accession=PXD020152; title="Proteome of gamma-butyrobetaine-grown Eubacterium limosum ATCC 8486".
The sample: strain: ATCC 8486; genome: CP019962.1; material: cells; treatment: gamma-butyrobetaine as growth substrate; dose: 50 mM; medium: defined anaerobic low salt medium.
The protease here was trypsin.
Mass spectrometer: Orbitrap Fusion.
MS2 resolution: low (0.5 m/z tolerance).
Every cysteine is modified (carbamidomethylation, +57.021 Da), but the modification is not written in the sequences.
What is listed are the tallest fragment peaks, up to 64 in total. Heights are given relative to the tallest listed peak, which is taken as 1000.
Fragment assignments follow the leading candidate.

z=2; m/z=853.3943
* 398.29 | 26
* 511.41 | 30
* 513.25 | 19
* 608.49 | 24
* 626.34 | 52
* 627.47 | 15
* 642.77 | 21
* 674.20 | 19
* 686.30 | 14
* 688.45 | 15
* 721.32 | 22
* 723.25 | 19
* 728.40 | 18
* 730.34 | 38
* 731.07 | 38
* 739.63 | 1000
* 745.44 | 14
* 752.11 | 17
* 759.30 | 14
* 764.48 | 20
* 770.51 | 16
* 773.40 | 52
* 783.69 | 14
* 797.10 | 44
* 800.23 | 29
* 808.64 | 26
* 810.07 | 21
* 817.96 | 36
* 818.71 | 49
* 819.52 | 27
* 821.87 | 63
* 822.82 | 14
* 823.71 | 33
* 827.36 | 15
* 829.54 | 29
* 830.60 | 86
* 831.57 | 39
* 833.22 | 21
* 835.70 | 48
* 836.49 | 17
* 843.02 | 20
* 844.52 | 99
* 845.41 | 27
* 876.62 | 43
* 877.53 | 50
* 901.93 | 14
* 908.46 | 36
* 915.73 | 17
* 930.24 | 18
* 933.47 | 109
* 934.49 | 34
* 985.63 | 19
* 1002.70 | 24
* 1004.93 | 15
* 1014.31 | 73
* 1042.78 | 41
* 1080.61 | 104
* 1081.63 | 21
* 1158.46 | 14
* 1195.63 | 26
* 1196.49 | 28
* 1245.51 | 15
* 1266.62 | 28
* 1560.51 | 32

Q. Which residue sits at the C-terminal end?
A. Lysine, symbol K.

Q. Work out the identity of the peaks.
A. b5 at 511.41, b6-H2O at 608.49, b6 at 626.34, b6 M+1 at 627.47, y14^2+ at 739.63, b7 at 773.40, y15^2+ at 797.10, b8 at 830.60, b8 M+1 at 831.57, prec-H2O^2+ at 844.52, y8 at 876.62, y9 at 933.47, y9 M+1 at 934.49, y10 at 1080.61, y10 M+1 at 1081.63, y11 at 1195.63, y12 at 1266.62

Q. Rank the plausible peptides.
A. LDPNADFGPSGSSWQK (very strong)

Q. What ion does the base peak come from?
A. m/z 739.63 = y14^2+; the last 14 residues (PNADFGPSGSSWQK), charge 2+.

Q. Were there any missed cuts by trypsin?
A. No.